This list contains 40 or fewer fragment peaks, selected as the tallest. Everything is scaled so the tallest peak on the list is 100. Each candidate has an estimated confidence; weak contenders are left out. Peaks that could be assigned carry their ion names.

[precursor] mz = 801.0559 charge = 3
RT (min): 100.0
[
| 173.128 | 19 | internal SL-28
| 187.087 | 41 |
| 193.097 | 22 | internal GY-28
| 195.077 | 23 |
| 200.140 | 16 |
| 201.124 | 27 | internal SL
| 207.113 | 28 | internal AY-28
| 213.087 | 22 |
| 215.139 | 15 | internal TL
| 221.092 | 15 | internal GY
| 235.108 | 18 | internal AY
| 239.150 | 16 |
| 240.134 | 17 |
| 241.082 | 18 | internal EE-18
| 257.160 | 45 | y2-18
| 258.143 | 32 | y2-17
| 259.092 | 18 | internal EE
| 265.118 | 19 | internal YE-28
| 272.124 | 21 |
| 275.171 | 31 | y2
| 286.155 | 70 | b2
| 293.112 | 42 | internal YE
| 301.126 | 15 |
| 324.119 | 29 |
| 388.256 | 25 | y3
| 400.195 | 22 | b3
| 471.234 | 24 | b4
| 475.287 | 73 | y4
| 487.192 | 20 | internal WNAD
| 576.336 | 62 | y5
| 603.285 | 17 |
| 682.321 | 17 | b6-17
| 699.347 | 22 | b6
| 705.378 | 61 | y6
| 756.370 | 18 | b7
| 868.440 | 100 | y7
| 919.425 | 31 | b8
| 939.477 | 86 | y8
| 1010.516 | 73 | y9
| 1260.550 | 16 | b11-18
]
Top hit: VWNADLGYEETLAAYETSLQK - 99%
Modifications: none | Theoretical neutral mass: 2400.1485 Da | Explained intensity: 83% | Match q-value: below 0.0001 | From protein: NADP-dependent oxidoreductase domain-containing protein (BG04_3350, A0A0B6AZN2) | Residues: 84-104 | Measured neutral mass: 2400.146 Da

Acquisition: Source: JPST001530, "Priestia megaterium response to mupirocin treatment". Sampled organism(s): Priestia megaterium NBRC 15308 = ATCC 14581. Sample conditions: strain: NBRC 15308 (ATCC 14581). Protease for the digest: trypsin. Mass spectrometer: Q Exactive.